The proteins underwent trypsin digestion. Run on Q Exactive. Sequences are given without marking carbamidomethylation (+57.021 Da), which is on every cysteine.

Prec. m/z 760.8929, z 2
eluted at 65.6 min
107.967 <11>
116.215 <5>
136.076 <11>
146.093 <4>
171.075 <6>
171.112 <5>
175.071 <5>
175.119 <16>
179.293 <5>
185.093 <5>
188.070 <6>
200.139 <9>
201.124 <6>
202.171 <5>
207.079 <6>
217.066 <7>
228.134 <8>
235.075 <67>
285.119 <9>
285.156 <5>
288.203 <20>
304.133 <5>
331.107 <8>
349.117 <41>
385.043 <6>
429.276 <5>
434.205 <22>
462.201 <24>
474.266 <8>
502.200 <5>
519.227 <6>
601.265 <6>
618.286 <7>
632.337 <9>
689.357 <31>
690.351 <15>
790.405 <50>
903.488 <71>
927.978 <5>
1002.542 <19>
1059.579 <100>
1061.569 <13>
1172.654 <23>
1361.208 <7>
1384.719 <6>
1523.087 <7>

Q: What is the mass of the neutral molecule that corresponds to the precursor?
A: 1519.771 Da, calculated as (m/z − 1.00728) × 2.

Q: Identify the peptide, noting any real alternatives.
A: M[Oxidation]SNIGVLTGSAGEIR (confidence 99%)

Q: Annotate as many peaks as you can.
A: 175.119 (y1+ +R), 288.203 (y2+ +I), 474.266 (y4+ +GE), 632.337 (y6+ +SA), 689.357 (y7+ +G), 790.405 (y8+ +T), 903.488 (y9+ +L), 1059.579 (y11+ +GV), 1172.654 (y12+ +I), 235.075 (b2+ +M[Oxidation]S), 349.117 (b3+ +N), 462.201 (b4+ +I), 519.227 (b5+ +G), 618.286 (b6+ +V), 171.075 (b2-CH4SO+), 217.066 (b2-H2O+), 285.119 (b3-CH4SO+), 331.107 (b3-H2O+), 502.200 (b5-NH3+), 601.265 (b6-NH3+), 207.079 (a2+), 434.205 (a4+), 171.112 (int IG), 200.139 (int NI-CO), 228.134 (int NI), 285.156 (int NIG)